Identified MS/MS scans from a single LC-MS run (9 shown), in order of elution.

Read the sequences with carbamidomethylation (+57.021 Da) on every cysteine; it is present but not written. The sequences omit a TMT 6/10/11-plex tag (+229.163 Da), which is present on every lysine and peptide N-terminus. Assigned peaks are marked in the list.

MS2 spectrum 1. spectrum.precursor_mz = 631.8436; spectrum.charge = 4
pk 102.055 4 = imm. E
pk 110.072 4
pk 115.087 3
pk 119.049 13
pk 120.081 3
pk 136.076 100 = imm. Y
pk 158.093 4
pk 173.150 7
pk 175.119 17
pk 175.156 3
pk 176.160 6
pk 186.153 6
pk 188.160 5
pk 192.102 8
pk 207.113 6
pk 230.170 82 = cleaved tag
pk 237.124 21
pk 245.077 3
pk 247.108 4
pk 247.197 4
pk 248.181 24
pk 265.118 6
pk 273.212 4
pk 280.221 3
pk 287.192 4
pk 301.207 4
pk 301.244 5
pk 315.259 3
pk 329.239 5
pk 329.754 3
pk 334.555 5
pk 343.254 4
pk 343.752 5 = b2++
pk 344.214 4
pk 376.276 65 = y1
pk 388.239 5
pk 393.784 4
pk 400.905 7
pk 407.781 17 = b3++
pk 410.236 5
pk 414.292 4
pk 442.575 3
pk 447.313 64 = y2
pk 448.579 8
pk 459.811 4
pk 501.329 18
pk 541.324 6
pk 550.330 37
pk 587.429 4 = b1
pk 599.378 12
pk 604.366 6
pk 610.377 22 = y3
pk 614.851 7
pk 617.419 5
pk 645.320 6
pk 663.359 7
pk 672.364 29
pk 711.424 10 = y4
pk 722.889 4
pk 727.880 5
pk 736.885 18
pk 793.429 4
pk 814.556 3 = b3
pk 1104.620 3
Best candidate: KVQSM[Oxidation]DEDELYTYAK at M+1
Confidence in the match: probable
Next best: nothing close
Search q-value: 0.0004; From protein: pyridoxal 5'-phosphate synthase (glutamine hydrolyzing) (EMIHUDRAFT_426056, R1BXE3); Location: 174-188

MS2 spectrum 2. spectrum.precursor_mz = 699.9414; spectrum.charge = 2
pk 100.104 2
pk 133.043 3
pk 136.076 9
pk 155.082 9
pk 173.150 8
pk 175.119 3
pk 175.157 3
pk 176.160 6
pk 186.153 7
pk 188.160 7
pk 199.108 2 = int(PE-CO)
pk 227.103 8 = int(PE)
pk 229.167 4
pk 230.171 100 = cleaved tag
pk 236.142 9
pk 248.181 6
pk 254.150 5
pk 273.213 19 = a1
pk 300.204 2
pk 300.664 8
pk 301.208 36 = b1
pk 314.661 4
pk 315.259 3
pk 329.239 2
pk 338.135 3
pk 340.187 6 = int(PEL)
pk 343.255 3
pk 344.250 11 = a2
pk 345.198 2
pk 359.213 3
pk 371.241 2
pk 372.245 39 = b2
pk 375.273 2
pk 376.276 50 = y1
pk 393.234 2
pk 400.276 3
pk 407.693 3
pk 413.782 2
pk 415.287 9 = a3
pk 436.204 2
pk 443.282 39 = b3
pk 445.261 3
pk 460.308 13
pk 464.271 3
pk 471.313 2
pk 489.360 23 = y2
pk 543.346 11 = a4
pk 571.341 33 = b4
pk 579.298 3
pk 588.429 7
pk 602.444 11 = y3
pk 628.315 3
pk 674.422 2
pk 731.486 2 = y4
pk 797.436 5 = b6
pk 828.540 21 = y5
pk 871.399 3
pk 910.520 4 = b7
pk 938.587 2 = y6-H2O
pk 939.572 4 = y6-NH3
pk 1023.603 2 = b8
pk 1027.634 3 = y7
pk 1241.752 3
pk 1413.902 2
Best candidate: AAAQPELLK
Confidence in the match: confident
Next best: nothing close
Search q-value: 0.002

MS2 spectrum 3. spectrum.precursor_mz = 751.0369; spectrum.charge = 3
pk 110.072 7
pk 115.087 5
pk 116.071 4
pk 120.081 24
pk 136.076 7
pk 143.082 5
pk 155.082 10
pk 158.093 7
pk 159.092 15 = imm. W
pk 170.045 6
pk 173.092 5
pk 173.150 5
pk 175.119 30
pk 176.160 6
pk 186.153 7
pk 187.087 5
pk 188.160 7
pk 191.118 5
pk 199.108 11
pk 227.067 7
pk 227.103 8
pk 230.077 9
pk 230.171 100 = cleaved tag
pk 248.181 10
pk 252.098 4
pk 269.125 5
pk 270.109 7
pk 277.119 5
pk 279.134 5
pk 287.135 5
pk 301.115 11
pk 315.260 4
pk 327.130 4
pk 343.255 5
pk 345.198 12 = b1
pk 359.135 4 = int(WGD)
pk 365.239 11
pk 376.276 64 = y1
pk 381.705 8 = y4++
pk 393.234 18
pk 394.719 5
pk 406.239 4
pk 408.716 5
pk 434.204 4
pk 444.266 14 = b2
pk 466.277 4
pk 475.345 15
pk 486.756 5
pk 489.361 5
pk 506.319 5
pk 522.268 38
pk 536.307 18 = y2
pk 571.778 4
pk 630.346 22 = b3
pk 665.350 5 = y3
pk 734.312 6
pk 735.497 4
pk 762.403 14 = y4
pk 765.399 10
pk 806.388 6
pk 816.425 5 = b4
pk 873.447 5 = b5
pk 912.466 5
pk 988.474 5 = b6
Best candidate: DVWWGDATAAADPECK at M+1
Confidence in the match: confident
Next best: nothing close
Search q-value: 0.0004; From protein: Acetyl-coenzyme A synthetase (EMIHUDRAFT_451133, R1CA29); Location: 283-298

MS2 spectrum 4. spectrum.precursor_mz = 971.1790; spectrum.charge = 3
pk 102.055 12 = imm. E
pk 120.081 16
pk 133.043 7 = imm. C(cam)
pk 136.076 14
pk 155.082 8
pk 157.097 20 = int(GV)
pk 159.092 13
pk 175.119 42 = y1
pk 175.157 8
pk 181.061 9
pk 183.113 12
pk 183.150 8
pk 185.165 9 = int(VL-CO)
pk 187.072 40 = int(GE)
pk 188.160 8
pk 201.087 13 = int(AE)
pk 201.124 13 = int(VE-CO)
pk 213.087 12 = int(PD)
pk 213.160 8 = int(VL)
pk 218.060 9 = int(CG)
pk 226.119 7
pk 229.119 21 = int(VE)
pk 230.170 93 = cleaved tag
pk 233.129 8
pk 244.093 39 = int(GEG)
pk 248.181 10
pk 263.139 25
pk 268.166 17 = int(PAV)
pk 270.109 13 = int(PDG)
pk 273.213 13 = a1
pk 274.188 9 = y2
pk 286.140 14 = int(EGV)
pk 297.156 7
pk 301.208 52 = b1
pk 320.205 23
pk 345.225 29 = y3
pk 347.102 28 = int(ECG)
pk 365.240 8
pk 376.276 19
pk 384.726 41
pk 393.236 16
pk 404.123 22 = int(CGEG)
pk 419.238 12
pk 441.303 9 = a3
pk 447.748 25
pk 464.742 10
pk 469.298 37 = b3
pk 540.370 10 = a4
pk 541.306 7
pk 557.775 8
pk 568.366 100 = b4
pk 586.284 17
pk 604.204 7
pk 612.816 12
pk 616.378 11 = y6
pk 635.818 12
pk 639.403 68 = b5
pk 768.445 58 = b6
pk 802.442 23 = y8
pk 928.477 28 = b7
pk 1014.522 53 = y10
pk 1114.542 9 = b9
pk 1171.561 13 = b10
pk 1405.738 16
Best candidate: APAVAECGEGVEVLATLPDGETAVAVR at M+1
Confidence in the match: confident
Next best: nothing close
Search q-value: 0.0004

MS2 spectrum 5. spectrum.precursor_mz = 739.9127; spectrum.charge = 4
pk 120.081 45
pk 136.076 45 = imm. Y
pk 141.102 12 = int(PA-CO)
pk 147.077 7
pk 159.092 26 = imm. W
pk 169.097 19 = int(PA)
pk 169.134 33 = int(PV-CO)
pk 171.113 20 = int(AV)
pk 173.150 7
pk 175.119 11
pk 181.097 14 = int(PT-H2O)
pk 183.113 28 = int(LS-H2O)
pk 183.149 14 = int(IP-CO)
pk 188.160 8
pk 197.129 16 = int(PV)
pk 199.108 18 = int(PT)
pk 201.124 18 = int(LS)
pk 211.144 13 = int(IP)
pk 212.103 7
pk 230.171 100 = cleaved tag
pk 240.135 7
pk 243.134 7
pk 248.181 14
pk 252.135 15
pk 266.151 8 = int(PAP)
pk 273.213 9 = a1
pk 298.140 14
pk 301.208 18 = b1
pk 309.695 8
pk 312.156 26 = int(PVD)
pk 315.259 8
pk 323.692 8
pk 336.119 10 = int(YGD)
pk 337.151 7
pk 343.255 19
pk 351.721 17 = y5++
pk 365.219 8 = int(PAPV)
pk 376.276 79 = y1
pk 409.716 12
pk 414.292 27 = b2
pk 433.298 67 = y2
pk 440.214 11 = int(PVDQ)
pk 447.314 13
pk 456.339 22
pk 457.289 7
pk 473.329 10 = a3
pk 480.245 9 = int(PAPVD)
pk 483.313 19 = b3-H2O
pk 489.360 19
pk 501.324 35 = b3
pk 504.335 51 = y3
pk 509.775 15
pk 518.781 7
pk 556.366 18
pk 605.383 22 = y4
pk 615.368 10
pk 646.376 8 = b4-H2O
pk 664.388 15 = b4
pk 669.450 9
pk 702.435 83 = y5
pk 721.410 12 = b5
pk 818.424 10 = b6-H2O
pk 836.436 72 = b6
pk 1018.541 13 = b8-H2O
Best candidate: ALSYGDLSAIPAPVDQWAAVPTAGK
Confidence in the match: probable
Next best: nothing close
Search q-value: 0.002

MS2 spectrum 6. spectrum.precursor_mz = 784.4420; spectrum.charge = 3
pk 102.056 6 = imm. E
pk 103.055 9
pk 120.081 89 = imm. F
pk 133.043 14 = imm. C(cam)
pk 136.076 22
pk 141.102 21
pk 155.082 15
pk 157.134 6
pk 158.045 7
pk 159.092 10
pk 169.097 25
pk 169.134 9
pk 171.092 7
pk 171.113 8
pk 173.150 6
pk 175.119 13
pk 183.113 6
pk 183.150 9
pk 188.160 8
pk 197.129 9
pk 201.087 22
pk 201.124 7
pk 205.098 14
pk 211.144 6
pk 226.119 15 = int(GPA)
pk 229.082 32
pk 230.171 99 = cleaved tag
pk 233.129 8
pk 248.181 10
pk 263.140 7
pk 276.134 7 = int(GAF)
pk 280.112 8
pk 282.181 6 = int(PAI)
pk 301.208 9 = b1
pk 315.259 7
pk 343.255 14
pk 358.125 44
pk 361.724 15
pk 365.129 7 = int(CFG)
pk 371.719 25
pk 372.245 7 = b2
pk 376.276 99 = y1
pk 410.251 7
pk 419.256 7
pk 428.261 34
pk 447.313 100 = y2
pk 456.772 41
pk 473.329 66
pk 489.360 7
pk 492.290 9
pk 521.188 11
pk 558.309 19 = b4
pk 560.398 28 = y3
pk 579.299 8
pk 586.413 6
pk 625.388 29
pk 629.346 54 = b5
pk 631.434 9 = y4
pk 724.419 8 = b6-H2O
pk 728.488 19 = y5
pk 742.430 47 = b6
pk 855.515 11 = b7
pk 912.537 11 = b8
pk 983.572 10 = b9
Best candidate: AAGEALLGAFGACFGPAIAK at M+1
Confidence in the match: confident
Next best: nothing close
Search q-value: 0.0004; From protein: RING-type domain-containing protein (EMIHUDRAFT_457623, R1EW46); Location: 366-385

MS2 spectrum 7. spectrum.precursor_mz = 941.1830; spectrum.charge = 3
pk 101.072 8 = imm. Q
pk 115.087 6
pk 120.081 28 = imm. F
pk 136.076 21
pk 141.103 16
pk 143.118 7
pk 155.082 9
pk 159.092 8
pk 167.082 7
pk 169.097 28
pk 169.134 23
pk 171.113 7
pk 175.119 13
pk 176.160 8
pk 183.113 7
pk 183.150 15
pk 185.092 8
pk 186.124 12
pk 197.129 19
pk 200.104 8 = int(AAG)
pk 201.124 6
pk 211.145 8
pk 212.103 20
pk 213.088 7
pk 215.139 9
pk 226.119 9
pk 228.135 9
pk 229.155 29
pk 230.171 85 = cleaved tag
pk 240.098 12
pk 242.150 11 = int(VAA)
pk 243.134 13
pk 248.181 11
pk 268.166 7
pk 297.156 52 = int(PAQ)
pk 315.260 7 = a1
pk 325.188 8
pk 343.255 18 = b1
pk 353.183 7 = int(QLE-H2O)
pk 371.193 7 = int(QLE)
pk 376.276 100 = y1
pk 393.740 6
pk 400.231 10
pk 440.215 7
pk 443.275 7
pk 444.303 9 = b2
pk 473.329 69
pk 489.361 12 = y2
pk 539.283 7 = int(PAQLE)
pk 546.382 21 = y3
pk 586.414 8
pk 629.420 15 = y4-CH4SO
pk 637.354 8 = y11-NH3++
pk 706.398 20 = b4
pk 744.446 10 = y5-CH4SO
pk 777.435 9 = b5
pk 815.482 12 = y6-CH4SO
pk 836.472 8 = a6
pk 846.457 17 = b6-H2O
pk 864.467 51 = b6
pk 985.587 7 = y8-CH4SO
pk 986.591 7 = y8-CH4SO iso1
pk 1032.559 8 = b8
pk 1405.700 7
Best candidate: ITFDASPAQLEQVAAGLADM[Oxidation]GLK at M+1
Confidence in the match: probable
Next best: nothing close
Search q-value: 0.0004

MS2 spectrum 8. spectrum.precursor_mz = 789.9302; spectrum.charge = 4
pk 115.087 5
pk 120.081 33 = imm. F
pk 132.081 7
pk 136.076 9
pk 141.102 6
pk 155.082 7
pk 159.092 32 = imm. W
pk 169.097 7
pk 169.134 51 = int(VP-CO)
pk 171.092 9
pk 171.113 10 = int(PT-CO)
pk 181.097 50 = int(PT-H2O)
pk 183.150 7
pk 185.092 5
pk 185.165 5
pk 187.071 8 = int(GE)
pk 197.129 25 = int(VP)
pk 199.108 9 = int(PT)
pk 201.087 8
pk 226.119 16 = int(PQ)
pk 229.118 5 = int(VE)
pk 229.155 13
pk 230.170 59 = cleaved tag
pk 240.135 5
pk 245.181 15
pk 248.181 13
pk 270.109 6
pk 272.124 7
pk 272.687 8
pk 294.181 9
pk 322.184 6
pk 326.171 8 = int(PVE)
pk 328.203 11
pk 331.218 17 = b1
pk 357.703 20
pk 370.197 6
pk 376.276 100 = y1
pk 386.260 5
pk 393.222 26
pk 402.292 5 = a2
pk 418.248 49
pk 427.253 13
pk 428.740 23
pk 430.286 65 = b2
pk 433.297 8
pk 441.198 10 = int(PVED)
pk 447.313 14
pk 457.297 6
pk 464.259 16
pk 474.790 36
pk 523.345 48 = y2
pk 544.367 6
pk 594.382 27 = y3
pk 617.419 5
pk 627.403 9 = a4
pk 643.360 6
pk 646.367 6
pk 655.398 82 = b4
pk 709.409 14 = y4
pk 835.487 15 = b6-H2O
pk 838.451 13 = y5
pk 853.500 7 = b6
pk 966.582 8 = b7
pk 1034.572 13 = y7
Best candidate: TVPQPTLVLWGEEDDVLPVEDAFK at M+1
Confidence in the match: probable
Next best: nothing close
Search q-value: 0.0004; From protein: AB hydrolase-1 domain-containing protein (EMIHUDRAFT_440689, R1FRS8); Location: 372-395

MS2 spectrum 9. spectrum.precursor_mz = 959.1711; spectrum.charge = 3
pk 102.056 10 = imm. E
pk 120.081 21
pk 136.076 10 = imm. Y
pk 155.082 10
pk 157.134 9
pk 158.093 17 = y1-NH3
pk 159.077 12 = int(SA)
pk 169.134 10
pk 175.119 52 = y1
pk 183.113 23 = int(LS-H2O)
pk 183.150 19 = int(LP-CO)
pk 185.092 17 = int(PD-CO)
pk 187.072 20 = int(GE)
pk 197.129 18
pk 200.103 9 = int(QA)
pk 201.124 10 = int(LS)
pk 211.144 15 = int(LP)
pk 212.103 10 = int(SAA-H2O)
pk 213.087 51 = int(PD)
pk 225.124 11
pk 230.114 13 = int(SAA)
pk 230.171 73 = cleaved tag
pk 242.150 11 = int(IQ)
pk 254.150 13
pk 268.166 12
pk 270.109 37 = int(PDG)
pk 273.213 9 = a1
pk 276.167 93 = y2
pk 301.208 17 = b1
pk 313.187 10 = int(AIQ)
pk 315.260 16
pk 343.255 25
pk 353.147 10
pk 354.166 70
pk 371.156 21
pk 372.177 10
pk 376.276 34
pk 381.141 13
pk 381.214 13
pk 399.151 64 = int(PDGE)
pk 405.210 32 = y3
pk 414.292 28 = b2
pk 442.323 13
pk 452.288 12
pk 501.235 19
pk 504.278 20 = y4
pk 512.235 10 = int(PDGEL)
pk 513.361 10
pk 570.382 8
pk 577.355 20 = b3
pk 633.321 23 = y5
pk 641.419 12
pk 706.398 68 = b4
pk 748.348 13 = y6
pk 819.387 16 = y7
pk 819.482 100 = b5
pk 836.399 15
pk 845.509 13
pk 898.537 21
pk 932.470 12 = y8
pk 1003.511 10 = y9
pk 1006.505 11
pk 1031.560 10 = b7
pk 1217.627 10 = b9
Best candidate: ALYELPDGELSAAAIQALADEVETR at M+1
Confidence in the match: confident
Next best: nothing close
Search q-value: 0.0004; From protein: Peptidase M3A/M3B catalytic domain-containing protein (EHUX00137_LOCUS7038, A0A7S3W2J5); Location: 469-493

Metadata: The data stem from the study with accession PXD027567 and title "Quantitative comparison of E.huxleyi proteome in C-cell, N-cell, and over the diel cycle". The sample is from Emiliania huxleyi. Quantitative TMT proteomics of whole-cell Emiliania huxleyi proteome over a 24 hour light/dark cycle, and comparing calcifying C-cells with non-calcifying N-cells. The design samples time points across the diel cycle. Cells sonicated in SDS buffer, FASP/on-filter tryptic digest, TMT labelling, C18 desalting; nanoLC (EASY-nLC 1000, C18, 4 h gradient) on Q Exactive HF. The digest was prepared with trypsin. Spectra from Q Exactive HF, fragmentation method HCD.